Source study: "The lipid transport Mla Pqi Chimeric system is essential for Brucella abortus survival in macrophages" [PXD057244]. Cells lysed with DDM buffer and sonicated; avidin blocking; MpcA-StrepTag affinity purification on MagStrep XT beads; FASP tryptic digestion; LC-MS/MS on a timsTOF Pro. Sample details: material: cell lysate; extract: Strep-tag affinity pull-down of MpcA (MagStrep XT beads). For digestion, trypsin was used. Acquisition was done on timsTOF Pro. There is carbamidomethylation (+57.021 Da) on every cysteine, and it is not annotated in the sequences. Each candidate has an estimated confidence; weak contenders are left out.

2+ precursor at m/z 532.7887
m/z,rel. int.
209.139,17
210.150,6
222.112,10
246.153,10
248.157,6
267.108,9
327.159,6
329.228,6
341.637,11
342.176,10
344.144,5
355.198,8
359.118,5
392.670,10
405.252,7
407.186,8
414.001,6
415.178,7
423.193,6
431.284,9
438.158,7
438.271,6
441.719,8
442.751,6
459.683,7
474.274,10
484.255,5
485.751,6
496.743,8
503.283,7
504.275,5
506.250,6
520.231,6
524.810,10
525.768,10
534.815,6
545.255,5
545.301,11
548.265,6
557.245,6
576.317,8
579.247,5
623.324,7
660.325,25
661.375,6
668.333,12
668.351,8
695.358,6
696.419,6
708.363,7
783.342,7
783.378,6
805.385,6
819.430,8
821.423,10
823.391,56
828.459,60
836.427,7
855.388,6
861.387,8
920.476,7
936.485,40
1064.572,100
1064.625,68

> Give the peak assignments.
246.153 → y2 +AR
474.274 → y4 +ID
545.301 → y5 +A
660.325 → y6 +D
823.391 → y7 +Y
936.485 → y8 +L
405.252 → b3 +KLY
819.430 → b7
805.385 → y7-H2O
1064.572 → precursor

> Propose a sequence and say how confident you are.
KLYDAIDAR
Chance of being right: 99%

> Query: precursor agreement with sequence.
The expected m/z is 532.7904, making the error -3.2 ppm.